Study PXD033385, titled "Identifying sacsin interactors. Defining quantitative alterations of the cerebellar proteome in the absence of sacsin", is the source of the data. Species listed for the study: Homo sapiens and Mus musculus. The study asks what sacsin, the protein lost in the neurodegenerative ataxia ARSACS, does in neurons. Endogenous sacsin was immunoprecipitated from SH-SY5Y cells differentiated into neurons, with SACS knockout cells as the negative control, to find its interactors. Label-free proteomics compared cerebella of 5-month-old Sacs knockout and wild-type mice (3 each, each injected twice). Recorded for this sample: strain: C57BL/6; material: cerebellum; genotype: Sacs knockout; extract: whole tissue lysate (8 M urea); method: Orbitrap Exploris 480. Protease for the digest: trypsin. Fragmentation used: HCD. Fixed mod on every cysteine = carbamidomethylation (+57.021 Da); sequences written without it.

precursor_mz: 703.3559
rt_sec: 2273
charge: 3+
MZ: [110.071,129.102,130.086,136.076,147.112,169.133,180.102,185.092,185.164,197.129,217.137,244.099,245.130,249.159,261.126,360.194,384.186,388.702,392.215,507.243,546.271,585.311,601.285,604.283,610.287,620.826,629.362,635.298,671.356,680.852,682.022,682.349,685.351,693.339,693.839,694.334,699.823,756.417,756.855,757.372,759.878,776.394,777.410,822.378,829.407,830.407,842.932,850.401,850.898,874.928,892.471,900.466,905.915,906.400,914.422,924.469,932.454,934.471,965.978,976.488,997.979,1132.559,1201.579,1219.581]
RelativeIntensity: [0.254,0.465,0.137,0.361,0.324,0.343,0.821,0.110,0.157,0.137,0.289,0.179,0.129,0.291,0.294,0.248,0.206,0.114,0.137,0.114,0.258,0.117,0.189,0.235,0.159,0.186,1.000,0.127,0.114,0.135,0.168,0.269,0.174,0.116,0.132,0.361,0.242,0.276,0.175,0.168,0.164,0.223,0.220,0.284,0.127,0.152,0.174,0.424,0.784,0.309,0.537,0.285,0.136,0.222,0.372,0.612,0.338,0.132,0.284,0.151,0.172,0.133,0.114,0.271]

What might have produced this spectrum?
LM[Oxidation]VMVRQEESLM[Oxidation]PSQAVK, very high, 99%

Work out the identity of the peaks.
129.102 = y1-18, 130.086 = y1-17, 147.112 = y1, 197.129 = b2-64, 261.126 = b2, 360.194 = b3, 384.186 = internal PSQA, 388.702 = y7(2+), 601.285 = b10-18(2+), 610.287 = b10(2+), 629.362 = y6, 682.022 = precursor-64(3+), 759.878 = y13(2+), 776.394 = y7, 842.932 = y15-64(2+), 874.928 = y15(2+), 892.471 = y16-64(2+), 924.469 = y16(2+), 997.979 = y17(2+), 1132.559 = b9, 1201.579 = b10-18, 1219.581 = b10

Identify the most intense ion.
The ion at m/z 629.362 is y6, corresponding to the last 6 residues (PSQAVK), charge 1+.

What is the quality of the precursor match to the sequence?
The deviation from the calculated m/z of 703.3565 is -0.8 ppm.